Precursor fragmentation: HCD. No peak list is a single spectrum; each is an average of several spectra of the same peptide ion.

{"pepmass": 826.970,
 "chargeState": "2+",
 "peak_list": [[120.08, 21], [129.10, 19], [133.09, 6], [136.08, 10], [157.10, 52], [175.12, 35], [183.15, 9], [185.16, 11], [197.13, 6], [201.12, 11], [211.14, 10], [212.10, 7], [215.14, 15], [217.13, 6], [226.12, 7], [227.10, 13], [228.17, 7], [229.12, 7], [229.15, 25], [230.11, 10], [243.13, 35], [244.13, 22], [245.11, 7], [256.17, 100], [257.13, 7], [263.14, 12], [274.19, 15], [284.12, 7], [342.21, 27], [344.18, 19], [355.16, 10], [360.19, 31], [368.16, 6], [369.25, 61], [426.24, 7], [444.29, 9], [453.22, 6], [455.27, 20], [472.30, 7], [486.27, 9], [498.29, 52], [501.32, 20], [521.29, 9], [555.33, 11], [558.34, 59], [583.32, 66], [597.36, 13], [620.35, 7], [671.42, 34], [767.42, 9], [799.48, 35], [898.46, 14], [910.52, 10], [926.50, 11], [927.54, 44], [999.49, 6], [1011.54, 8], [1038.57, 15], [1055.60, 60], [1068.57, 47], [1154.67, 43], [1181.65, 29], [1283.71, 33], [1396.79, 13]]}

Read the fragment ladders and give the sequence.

The precursor ion at m/z 826.970 carries charge 2+, so its neutral mass is 1651.925 Da.

y-ion series, C-terminus onward, starting at 19.018 (water plus a proton):
y1 175.12: +156.10 = R
y2 274.19: +99.07 = V
y4 444.29: +170.10 = maybe A + V, or G + L/I; order not shown
y5 501.32: +57.03 = G
y6 558.34: +57.02 = G
y7 671.42: +113.08 = L/I
y8 799.48: +128.06 = Q
y9 927.54: +128.06 = Q
y10 1055.60: +128.06 = Q
y11 1154.67: +99.07 = V
From the last y ion to the whole peptide (MH+): 498.26 = a gap of unknown composition

The steps fix [498.26]VQQQLGG[170.10]VR, where a mass stands for residues that they leave open. I and L are not distinguished.

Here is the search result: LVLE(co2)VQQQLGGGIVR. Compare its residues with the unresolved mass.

The gap of 498.26 is LVLE(co2), calculated 498.269.
The gap of 170.10 is GI, calculated 170.106.
Whole peptide: calculated 1651.926 Da, measured 1651.925.

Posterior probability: 0.99
What each peak is:
175.12: y1
185.16: a2
274.19: y2
444.29: y4
501.32: y5
558.34: y6
671.42: y7
799.48: y8
910.52: y9-NH3
927.54: y9
1038.57: y10-NH3
1055.60: y10
1154.67: y11